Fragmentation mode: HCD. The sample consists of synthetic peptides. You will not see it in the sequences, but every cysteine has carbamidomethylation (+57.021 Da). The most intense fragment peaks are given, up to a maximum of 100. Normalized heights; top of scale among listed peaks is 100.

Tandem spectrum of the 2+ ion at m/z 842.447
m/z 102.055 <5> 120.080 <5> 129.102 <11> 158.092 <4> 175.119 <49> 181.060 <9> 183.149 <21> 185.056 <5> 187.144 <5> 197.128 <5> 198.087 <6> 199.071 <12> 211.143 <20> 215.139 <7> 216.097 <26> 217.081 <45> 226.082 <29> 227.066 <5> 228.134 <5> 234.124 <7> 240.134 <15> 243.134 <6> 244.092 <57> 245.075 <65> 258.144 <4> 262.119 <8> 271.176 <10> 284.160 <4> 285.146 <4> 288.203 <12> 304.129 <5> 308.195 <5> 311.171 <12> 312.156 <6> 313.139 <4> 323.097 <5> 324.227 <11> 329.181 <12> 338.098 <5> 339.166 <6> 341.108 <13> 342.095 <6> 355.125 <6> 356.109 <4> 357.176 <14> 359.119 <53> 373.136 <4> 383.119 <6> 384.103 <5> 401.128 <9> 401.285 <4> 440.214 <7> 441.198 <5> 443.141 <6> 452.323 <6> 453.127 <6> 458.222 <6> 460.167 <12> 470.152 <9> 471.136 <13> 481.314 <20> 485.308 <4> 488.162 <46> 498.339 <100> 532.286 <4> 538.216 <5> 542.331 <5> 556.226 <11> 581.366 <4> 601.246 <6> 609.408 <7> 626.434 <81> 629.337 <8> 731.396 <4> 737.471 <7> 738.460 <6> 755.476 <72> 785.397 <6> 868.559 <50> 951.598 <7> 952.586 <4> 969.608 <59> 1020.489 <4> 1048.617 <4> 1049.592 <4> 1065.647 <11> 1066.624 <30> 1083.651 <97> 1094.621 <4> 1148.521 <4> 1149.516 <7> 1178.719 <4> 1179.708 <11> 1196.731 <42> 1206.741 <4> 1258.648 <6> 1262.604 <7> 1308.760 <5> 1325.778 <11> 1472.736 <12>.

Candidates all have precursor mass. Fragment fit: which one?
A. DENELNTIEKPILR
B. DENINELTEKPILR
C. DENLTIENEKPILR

Candidate A: DENELNTIEKPILR. The counts of b and y ions that match are 17 for A, 11 for B and 9 for C.

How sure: 0.99
Annotated peaks:
y1: 175.12
y2: 288.20
y3: 401.29
y4: 498.34
y5: 626.43
y6: 755.48
y7: 868.56
y8: 969.61
y8²⁺: 485.31
y9: 1083.65
y9²⁺: 542.33
y10: 1196.73
y11: 1325.78
b2: 245.08
b3: 359.12
b4: 488.16
b5: 601.25
y1-NH3: 158.09
y2-NH3: 271.18
y4-NH3: 481.31
y5-NH3: 609.41
y6-H2O: 737.47
y8-H2O: 951.60
y8-NH3: 952.59
y9-H2O: 1065.65
y9-NH3: 1066.62
y10-H2O: 1178.72
y10-NH3: 1179.71
y11-NH3: 1308.76
b2-H2O: 227.07
b3-H2O: 341.11
b3-NH3: 342.10
b4-H2O: 470.15
b4-NH3: 471.14
a2: 217.08
a4: 460.17
int. PI-CO: 183.15
int. TI-CO: 187.14
int. TI-H2O: 197.13
int. NT-H2O: 198.09
int. PI: 211.14
int. TI: 215.14
int. NT: 216.10
int. EN-H2O: 226.08
int. LN: 228.13
int. EK-H2O: 240.13
int. EL: 243.13
int. EN: 244.09
int. EK: 258.14
int. LNT-H2O: 311.17
int. PIL: 324.23
int. LNT: 329.18
int. NEL-H2O: 339.17
int. ENE-H2O: 355.13
int. NEL: 357.18
int. ENE: 373.14
int. KPIL: 452.32
int. ELNT: 458.22
Imm-E: 102.06